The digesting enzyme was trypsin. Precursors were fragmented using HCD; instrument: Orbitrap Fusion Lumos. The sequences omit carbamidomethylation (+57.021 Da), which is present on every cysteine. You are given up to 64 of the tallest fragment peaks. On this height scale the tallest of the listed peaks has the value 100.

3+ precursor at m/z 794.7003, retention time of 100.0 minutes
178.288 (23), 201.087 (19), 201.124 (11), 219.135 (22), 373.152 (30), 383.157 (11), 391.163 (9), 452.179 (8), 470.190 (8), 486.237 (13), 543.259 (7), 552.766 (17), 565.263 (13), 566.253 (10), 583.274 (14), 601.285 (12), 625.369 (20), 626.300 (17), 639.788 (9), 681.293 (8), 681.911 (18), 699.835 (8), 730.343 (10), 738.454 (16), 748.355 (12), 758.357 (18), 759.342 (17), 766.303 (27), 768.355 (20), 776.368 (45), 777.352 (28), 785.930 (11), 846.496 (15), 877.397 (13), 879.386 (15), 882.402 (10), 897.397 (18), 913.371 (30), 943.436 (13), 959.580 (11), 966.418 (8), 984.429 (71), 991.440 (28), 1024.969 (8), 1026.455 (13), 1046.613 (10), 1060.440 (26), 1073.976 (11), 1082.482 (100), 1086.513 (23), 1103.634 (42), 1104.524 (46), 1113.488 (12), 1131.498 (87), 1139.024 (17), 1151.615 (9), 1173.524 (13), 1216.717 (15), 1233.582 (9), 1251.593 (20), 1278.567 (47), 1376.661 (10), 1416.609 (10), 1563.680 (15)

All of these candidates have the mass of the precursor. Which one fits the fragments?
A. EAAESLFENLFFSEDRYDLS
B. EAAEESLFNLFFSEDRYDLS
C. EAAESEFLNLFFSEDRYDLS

Candidate A.

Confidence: very strong
Annotated peaks:
1082.482,b18++
1131.498,y9
984.429,y8
1278.567,y10
1104.524,b10
373.152,internal-FEN-H2O
991.440,b9
1086.513,b10-H2O
219.135,y2
1251.593,b11
768.355,y6
201.087,b2
897.397,y7
1139.024,b19++
879.386,y7-H2O
583.274,b6-H2O
943.436,b16++
877.397,b8
748.355,b7
1113.488,y9-H2O
601.285,b6
1073.976,b18-NH3++
201.124,y2-H2O
383.157,b4-H2O
882.402,y14-H2O++
566.253,y9++
730.343,b7-H2O
639.788,y10++
391.163,internal-FEN
1233.582,b11-H2O
1024.969,b17++
966.418,y8-H2O
470.190,b5-H2O